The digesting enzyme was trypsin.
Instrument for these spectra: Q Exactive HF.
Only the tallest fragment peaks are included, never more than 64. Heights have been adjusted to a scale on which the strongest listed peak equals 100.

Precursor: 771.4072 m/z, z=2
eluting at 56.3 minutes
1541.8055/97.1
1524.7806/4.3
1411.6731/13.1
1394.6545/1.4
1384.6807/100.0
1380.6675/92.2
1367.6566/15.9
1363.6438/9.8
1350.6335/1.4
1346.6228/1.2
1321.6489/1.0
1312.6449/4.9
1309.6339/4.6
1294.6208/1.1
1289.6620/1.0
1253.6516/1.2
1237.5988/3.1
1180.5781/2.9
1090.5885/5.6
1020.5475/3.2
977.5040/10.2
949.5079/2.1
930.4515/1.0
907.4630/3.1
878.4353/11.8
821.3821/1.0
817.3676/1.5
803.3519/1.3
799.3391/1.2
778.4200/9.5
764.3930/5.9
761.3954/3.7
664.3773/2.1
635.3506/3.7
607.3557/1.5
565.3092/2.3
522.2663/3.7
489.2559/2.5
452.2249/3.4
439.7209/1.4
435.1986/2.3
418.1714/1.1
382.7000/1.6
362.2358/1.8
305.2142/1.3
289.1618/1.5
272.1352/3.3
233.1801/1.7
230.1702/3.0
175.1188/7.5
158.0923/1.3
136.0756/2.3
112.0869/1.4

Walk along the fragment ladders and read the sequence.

From precursor m/z 771.4072 and charge 2+, the neutral mass comes to 1540.800 Da.

y series read C-terminus first; origin at water plus a proton (19.018):
y1 175.1188: +156.1010 = R
y2 289.1618: +114.0430 = N
y3 452.2249: +163.0631 = Y
y4 565.3092: +113.0843 = L/I
y5 664.3773: +99.0681 = V
y6 778.4200: +114.0427 = N
y7 907.4630: +129.0430 = E
y8 1020.5475: +113.0845 = L/I
y9 1180.5781: +160.0306 = C(+57.02)
The gap from the last y ion to the whole peptide (MH+) is 361.23, which corresponds to G with the terminal +304.21

The b ladder begins at 1.007 (a proton) and is read from the N-terminus:
b1 362.2358: +361.2285 = G with the terminal +304.21
b2 522.2663: +160.0305 = C(+57.02)
b3 635.3506: +113.0843 = L/I
b4 764.3930: +129.0424 = E
b5 878.4353: +114.0423 = N
b6 977.5040: +99.0687 = V
b7 1090.5885: +113.0845 = L/I
b8 1253.6516: +163.0631 = Y
Delta mass, final b ion to full peptide (MH+ minus water): 270.14 = a gap that fits N + R (order open)

The matched sequence, [TMTpro]-GC[Carbamidomethyl]IENVIYNR, has a theoretical mass of 1540.799 Da. The masses do not tell L from I, so that choice is not read from the ladders.

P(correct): 99%
Peak identities: imm R-NH3 112.0869 | imm Y 136.0756 | y1-NH3 158.0923 | y1 175.1188 | y2-NH3 272.1352 | y2 289.1618 | whole tag 305.2142 | b1 362.2358 | y3-NH3 435.1986 | y3 452.2249 | b2 522.2663 | y4 565.3092 | a3 607.3557 | b3 635.3506 | y5 664.3773 | y6-NH3 761.3954 | b4 764.3930 | y6 778.4200 | b5 878.4353 | y7 907.4630 | a6 949.5079 | b6 977.5040 | y8 1020.5475 | b7 1090.5885 | y9 1180.5781 | b8 1253.6516 | p 1541.8055